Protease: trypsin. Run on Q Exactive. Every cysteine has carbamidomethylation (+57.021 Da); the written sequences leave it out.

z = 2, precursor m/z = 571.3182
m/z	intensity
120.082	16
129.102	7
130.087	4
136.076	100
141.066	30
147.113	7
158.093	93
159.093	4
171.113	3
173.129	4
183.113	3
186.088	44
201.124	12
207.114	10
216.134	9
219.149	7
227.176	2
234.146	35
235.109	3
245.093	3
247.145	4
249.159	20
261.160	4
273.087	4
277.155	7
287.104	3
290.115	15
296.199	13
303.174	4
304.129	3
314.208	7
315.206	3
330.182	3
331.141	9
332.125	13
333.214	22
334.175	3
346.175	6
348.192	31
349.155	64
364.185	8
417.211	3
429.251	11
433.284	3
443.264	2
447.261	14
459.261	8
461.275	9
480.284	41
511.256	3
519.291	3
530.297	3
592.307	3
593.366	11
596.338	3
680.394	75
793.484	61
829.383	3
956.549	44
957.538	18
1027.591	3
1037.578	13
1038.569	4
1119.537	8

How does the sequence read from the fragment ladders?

In neutral form, the 2+ precursor at m/z 571.3182 has a mass of 1140.622 Da.

Starting from water plus a proton (19.018), the y series reads from the C-terminus:
y1 147.113: +128.095 = K
y2 234.146: +87.033 = S
y3 333.214: +99.068 = V
y4 480.284: +147.070 = F
y5 593.366: +113.082 = L/I
y6 680.394: +87.028 = S
y7 793.484: +113.090 = L/I
y8 956.549: +163.065 = Y
y9 1027.591: +71.042 = A
How far from the last y ion to MH+? 114.04 = N

The b-ion series, read from the N-terminus, with a start of 1.007 (one proton):
b2 186.088: +185.081 = possibly A + N, or G + Q (order not shown)
b3 349.155: +163.067 = Y

The peptide NAYISIFVSK is the match, with a theoretical mass of 1140.618 Da. The mass differences alone cannot distinguish L from I.

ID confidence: 0.99
What each peak is: 120.082 immonium F; 129.102 y1-18; 130.087 y1-17; 136.076 immonium Y; 147.113 y1; 158.093 a2; 173.129 internal IS-28; 183.113 internal IS-18; 186.088 b2; 201.124 internal IS; 207.114 internal AY-28; 216.134 y2-18; 219.149 internal FV-28; 234.146 y2; 235.109 internal AY; 247.145 internal FV; 249.159 internal YI-28; 261.160 internal IF; 277.155 internal YI; 296.199 internal ISI-18; 314.208 internal ISI; 315.206 y3-18; 331.141 b3-18; 332.125 b3-17; 333.214 y3; 334.175 internal FVS; 346.175 internal YIS-18; 348.192 internal AYI; 349.155 b3; 364.185 internal YIS; 447.261 internal SIFV; 461.275 internal ISIF; 480.284 y4; 593.366 y5; 680.394 y6; 793.484 y7; 956.549 y8; 1027.591 y9